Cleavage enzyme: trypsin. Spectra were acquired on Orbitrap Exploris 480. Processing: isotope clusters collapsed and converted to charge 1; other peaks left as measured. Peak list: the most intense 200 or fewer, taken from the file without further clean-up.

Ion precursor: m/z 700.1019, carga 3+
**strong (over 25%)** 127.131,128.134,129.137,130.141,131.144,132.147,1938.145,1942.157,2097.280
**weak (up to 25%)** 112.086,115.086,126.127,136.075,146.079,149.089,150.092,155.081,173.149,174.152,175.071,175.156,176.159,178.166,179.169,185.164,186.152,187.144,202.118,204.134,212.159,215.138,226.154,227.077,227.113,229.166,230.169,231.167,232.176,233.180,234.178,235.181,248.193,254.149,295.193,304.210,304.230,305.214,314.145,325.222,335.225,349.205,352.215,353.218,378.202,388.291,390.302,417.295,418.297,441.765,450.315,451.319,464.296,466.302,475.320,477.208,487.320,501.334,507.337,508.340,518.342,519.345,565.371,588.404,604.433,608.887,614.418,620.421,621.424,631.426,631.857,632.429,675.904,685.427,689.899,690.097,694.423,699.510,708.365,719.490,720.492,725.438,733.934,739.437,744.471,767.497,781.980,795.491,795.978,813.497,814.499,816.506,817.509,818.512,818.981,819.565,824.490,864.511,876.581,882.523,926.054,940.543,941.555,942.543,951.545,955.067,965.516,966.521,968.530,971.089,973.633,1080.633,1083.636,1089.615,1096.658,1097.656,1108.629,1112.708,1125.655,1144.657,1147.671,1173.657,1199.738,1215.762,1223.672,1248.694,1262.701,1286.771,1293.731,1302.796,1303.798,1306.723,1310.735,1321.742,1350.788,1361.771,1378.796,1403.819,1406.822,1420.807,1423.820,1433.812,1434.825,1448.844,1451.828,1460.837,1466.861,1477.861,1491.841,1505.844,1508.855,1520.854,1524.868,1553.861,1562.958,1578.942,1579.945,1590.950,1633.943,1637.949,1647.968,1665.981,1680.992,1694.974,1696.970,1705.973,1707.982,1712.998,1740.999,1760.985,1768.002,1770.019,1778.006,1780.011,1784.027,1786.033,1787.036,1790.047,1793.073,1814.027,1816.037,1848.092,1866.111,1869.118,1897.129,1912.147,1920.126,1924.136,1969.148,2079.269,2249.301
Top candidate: [TMTpro]-ITIYSSRPGVVIGK[TMTpro]
Reliability: 99%
Runners-up: none in contention
Calculated mass: 2097.2807 Da; Precursor mass error: +1.5 ppm; Intensity explained: 53%; Cleavages seen: 13 of 13; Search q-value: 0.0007; Precursor neutral mass: 2097.284 Da; Order not fixed by the main ion series: none
Peak labels: 451.319 y1, 508.340 y2, 621.424 y3, 720.492 y4, 819.565 y5, 876.581 y6, 973.633 y7, 487.320 y7++, 565.371 y8++, 608.887 y9++, 1303.798 y10, 1466.861 y11, 733.934 y11++, 1680.992 y13, 418.297 b1, 519.345 b2, 632.429 b3, 795.491 b4, 882.523 b5, 1125.655 b7, 1378.796 b10, 689.899 b10++, 1477.861 b11, 739.437 b11++, 1590.950 b12, 795.978 b12++, 1647.968 b13, 824.490 b13++, 1112.708 y8-NH3, 1199.738 y9-NH3, 1286.771 y10-NH3, 1448.844 y11-H2O, 501.334 b2-H2O, 614.418 b3-H2O, 864.511 b5-H2O, 951.545 b6-H2O, 1108.629 b7-NH3, 1262.701 b9-NH3, 631.857 b9-NH3++, 1361.771 b10-NH3, 1460.837 b11-NH3, 390.302 a1, 604.433 a3, 767.497 a4, 1097.656 a7, 1562.958 a12, 694.423 p-NH3+++, 112.086 imm R-NH3, 136.075 imm Y, 305.214 intact tag, 126.127 reporter ion, 127.131 reporter ion, 128.134 reporter ion, 129.137 reporter ion, 130.141 reporter ion, 131.144 reporter ion, 132.147 reporter ion